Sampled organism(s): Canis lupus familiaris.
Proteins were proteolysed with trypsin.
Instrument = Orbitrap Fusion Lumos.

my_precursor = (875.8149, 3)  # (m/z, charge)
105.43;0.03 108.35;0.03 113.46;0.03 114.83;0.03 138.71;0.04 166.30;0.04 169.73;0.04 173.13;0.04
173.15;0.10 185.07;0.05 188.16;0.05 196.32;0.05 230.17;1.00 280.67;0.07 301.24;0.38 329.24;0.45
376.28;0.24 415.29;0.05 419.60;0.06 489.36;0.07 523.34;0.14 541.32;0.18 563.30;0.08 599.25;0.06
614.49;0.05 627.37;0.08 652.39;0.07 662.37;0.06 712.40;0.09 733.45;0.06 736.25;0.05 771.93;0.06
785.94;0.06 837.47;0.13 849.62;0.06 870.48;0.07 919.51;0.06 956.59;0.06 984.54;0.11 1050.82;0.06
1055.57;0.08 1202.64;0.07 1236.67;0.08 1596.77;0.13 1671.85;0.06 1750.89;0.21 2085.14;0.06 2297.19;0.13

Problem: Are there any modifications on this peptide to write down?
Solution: Yes, it is modified: a TMT 6/10/11-plex tag on the N-terminus, a TMT 6/10/11-plex tag on K5 and a TMT 6/10/11-plex tag on K17.

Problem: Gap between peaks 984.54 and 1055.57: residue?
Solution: They sit 71.03 apart, and that matches alanine (A) (residue mass 71.04).

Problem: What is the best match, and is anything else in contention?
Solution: (tmt)-VPDGK(tmt)PENQFAFNAEFK(tmt)
ID confidence: near certain, 99%

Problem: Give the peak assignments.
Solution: 230.17: cleaved tag; 301.24: a1; 329.24: b1; 376.28: y1; 415.29: GK(tmt) internal; 523.34: y2; 541.32: b3; 627.37: PDGK(tmt) internal; 652.39: y3; 712.40: b9++; 785.94: b10++; 837.47: y5; 984.54: y6; 1055.57: y7; 1202.64: y8; 2297.19: y16

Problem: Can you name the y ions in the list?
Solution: y1, y2, y3, y5, y6, y7, y8 and y16.